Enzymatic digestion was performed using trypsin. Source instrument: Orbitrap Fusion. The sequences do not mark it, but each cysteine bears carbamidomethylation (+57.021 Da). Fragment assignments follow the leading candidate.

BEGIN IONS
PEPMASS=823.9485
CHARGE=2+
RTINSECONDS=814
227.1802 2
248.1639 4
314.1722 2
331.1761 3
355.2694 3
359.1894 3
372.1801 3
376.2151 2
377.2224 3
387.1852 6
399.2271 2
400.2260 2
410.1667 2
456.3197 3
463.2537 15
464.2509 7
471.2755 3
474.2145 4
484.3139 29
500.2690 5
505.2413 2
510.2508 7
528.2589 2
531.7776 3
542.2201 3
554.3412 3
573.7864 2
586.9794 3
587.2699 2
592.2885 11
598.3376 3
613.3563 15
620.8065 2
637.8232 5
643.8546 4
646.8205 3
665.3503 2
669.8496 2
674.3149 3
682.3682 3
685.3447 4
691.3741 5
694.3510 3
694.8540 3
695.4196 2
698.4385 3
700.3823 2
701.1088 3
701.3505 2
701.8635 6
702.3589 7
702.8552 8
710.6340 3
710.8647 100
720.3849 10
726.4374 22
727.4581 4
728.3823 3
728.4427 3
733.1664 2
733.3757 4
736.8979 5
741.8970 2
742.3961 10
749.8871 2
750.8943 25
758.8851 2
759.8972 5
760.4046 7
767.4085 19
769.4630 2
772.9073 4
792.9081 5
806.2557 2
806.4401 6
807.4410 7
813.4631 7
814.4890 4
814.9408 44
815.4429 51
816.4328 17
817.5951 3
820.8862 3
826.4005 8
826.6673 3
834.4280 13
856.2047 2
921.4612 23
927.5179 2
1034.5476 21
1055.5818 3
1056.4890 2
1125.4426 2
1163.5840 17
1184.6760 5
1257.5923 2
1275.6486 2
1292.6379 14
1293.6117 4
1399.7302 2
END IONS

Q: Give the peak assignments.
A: 248.1639 = y2 +TK, 376.2151 = y3 +Q, 463.2537 = y4 +S, 592.2885 = y5 +E, 720.3849 = y6 +K, 834.4280 = y7 +N, 921.4612 = y8 +S, 1034.5476 = y9 +L, 1163.5840 = y10 +E, 1292.6379 = y11 +E, 646.8205 = y11 2+, 710.8647 = y12 2+ +K, 767.4085 = y13 2+ +L, 355.2694 = b3 +LLK, 484.3139 = b4 +E, 613.3563 = b5 +E, 726.4374 = b6 +L, 813.4631 = b7 +S, 927.5179 = b8 +N, 1399.7302 = b12, 700.3823 = b12 2+, 750.8943 = b13 2+ +T, 359.1894 = y3-NH3, 816.4328 = y7-H2O, 573.7864 = y10-NH3 2+, 637.8232 = y11-H2O 2+, 701.8635 = y12-H2O 2+, 702.3589 = y12-NH3 2+, 758.8851 = y13-NH3 2+, 691.3741 = b12-H2O 2+, 741.8970 = b13-H2O 2+, 742.3961 = b13-NH3 2+, 456.3197 = a4, 698.4385 = a6, 814.9408 = precursor-H2O 2+, 815.4429 = precursor-NH3 2+, 387.1852 = internal KEE, 500.2690 = internal LKEE, 702.8552 = y12-NH3 2+ M+1

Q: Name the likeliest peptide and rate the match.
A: {"LLKEELSNKESQTK": "very strong, 99%"}

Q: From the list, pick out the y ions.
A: y2, y3, y4, y5, y6, y7, y8, y9, y10, y11, y12 and y13.